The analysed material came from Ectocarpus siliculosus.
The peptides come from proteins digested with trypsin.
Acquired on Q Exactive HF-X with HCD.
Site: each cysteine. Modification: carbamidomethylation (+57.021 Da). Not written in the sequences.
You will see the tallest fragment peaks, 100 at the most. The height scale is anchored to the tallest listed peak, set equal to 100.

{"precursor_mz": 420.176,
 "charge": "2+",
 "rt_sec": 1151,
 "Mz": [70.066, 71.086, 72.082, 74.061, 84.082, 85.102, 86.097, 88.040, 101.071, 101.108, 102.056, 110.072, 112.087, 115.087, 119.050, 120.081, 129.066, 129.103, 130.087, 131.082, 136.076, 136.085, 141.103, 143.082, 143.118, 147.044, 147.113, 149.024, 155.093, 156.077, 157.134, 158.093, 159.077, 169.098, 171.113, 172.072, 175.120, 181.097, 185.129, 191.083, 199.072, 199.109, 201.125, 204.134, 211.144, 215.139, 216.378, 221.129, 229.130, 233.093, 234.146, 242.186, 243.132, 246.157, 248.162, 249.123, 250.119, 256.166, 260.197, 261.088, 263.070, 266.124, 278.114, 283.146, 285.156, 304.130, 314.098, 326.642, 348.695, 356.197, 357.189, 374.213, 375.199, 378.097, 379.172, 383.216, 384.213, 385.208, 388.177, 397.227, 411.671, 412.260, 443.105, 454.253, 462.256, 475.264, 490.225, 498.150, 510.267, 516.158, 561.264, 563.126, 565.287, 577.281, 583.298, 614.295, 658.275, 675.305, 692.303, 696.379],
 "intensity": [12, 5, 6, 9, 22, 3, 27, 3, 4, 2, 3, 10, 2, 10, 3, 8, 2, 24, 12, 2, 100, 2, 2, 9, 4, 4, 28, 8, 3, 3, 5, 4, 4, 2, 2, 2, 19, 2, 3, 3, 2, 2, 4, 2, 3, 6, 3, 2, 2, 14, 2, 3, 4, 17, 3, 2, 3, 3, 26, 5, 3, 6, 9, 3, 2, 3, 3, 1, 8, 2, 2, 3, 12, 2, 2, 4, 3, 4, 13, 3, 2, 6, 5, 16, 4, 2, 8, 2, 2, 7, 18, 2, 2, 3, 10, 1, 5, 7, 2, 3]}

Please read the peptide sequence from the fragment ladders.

Neutral precursor mass: 838.337 Da, from m/z 420.176 at charge 2+.

y series, read from the C-terminus, beginning at water plus a proton (19.018):
y1 147.113: +128.095 = K
y2 260.197: +113.084 = L/I
y4 462.256: +202.059 = a gap (could be A + M, or D + S, in either order)
y5 577.281: +115.025 = D
y6 692.303: +115.022 = D
Step from the final y ion to the whole peptide (MH+): 147.04 = M(+15.99)

Take a proton (1.007) as the start and read the b series from the N-terminus:
b2 263.070: +262.063 = a gap (could be D + M(+15.99), or M + M, in either order)
b3 378.097: +115.027 = D

The steps fix M(ox)DD<202.059>LK, where a mass stands for residues that they leave open. Each L may be isoleucine.

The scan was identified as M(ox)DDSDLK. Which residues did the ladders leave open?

- SD: calculated 202.059, observed 202.059
The whole peptide comes to 838.338 Da, against 838.337 measured.

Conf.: 99%
Interpreted peaks:
  84.08 imm K-NH3
  86.10 imm L/I
  88.04 imm D
  101.11 imm K
  129.10 y1-H2O
  130.09 y1-NH3
  147.11 y1
  199.07 b2-CH4SO
  242.19 y2-H2O
  260.20 y2
  263.07 b2
  314.10 b3-CH4SO
  378.10 b3
  388.18 parent-CH4SO++
  462.26 y4
  516.16 b5-CH4SO
  577.28 y5
  692.30 y6
Looks chimeric with: YNADEAR (2+, m/z 419.69): y1 175.12, y2 246.16, b2 278.11, y3 375.20, y4 490.23, y5 561.26, y6 675.31